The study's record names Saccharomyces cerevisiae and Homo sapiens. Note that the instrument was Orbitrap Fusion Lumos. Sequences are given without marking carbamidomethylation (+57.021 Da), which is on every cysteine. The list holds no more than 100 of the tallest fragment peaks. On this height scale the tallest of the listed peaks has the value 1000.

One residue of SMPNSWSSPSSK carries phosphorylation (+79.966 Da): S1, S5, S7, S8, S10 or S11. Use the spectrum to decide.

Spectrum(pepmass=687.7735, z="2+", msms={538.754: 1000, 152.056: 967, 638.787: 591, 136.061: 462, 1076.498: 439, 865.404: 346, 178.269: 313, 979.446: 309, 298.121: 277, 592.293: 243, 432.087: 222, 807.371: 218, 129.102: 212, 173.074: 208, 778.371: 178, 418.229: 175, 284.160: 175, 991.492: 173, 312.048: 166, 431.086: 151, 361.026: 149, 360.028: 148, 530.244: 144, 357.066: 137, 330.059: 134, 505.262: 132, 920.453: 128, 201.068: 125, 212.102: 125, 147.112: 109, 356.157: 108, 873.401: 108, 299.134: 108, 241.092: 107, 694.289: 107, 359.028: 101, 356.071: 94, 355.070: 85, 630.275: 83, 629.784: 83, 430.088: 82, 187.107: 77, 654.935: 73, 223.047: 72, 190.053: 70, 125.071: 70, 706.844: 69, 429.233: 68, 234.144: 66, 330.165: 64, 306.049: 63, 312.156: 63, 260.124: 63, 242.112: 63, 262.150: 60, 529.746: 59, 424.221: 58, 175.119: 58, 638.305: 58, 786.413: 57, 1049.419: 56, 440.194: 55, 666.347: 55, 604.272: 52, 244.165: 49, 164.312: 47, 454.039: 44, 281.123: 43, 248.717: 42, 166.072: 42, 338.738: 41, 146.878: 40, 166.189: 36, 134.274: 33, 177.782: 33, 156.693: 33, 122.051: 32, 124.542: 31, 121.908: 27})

The site of modification is S1; the peptide is S(+79.97)MPNSWSSPSSK. S1 fits y10(2+) at 538.754, y8 at 865.404 and y10 at 1076.498; the alternative, S5, fails to. Fits S1, not S7: y10(2+) at 538.754, y8 at 865.404 and y10 at 1076.498. When tested against y10(2+) at 538.754, y8 at 865.404 and y10 at 1076.498, the placement at S1 holds and the placement at S8 does not.

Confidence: 0.99
Interpreted peaks:
  129.102 y1-18
  147.112 y1
  201.068 b2-98
  234.144 y2
  281.123 internal PNS-18
  298.121 b3-98
  299.134 internal PNS
  418.229 y4
  505.262 y5
  529.746 y10-18(2+)
  530.244 y10-17(2+)
  538.754 y10(2+)
  592.293 y6
  604.272 y11(2+)
  638.787 p-98(2+)
  778.371 y7
  865.404 y8
  979.446 y9
  1076.498 y10